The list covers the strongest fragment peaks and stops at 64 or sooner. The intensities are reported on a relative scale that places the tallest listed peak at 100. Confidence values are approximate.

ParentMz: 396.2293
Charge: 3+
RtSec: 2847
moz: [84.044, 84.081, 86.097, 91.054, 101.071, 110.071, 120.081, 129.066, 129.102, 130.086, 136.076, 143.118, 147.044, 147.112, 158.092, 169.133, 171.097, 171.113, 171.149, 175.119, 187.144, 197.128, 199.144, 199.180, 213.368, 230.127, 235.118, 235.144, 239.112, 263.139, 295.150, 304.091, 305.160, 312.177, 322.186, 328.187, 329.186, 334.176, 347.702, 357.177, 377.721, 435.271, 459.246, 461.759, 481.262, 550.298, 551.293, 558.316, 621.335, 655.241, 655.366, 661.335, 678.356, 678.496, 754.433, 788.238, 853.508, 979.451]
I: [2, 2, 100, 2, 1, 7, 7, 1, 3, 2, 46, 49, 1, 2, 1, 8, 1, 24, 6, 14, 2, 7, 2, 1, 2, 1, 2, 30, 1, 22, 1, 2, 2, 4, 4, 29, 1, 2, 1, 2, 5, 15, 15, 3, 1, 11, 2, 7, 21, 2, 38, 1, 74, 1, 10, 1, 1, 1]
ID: GLYVVPVFHR, probability 0.99
Mods: none | Molecular formula: C58H87N15O12 | Precursor mass error: +0.2 ppm | Intensity explained: 72% | Bonds covered: 8 of 9 | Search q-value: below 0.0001 | Residues whose order the peaks leave open: G1-L2
Peak annotations:
mz,ion
86.097,Imm-L/I
110.071,Imm-H
120.081,Imm-F
136.076,Imm-Y
143.118,a2
158.092,y1-NH3
169.133,int VP-CO
171.113,b2
171.149,int VV-CO
175.119,y1
197.128,int VP
199.144,int VV
230.127,y3²⁺
235.144,int YV-CO
263.139,int YV
295.150,y2-NH3
312.177,y2
328.187,y5²⁺
334.176,b3
377.721,y6²⁺
459.246,y3
558.316,y4
655.366,y5
754.433,y6
853.508,y7

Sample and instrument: The sample is from Maribacter sp. MAR_2009_72. The protein sample was treated with trypsin for digestion. Instrument and fragmentation method: Q Exactive HF, HCD.